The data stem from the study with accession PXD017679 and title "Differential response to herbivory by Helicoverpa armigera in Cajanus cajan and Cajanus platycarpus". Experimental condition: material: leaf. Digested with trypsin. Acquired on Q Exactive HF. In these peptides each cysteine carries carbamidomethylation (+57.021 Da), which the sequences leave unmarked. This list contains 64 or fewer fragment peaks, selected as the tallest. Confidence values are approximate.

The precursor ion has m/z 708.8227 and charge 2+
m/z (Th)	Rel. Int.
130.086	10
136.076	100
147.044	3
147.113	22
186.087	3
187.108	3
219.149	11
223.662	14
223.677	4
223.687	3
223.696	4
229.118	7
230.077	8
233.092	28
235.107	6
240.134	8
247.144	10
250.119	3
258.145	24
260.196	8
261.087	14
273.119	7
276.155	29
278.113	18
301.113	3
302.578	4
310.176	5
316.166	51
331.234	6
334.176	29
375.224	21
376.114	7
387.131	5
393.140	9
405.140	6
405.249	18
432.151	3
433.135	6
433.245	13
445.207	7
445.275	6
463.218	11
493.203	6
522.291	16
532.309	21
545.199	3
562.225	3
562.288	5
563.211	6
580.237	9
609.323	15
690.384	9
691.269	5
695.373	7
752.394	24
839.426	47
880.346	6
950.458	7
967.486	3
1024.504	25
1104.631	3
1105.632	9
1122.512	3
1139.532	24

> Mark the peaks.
{"147.113": "y1", "260.196": "y2", "331.234": "y3", "445.275": "y4", "532.309": "y5", "695.373": "y6", "752.394": "y7", "839.426": "y8", "967.486": "y9", "1024.504": "y10", "1139.532": "y11", "278.113": "b2", "393.140": "b3", "130.086": "y1-NH3", "950.458": "y9-NH3", "1122.512": "y11-NH3", "261.087": "b2-NH3", "376.114": "b3-NH3", "432.151": "b4-H2O", "433.135": "b4-NH3", "250.119": "a2", "186.087": "int(GQ)", "230.077": "int(ND)", "273.119": "int(GQS)", "301.113": "int(DGQ)", "136.076": "imm Y"}

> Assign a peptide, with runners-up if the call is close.
YNDGQSGYSNAIK
Confidence: almost certain

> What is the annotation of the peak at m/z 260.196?
mz=260.196; ion=y2; description=the last 2 residues (IK), charge 1+